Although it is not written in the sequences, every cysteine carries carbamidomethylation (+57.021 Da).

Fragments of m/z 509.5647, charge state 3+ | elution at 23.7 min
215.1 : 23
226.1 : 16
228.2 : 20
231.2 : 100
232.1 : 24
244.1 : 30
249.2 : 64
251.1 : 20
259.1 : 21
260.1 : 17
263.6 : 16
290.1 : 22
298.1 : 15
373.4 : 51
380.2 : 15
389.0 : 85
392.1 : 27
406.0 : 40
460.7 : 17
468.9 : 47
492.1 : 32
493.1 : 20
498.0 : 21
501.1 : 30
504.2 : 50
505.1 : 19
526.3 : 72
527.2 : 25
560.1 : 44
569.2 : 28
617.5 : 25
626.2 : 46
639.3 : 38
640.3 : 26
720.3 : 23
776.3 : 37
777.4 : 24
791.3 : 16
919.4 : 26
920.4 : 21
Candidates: {"EFNEACHLHVDR": "99%"}
Modified residues: only the fixed ones
Formula: C64H95N21O21S
Calculated mass: 1525.6732 Da
Backbone bonds with an ion: 8 of 11
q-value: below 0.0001
Observed mass: 1525.672 Da
Order taken from the database: E1-F2, N3-E4, D11-R12
Fragment annotation:
* 249.2 = a2
* 259.1 = b2-H2O
* 263.6 = y4(2+)
* 290.1 = y2
* 389.0 = y3
* 468.9 = y7(2+)
* 492.1 = b8-H2O(2+) or a4
* 501.1 = b8(2+)
* 504.2 = y8(2+)
* 526.3 = y4
* 527.2 = y4 isotope
* 626.2 = y10(2+)
* 639.3 = y5
* 776.3 = y6
* 777.4 = y6 isotope

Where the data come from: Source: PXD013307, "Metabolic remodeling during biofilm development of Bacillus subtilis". The specimen is from Bacillus subtilis subsp. subtilis NCIB 3610 = ATCC 6051 = DSM 10. Sample details: strain: NCIB 3610; material: pellicle biofilm cells; time: 32 h. The protein sample was treated with trypsin for digestion. Peptide fragmentation: HCD. Expect fragment mass errors of up to 0.5 m/z.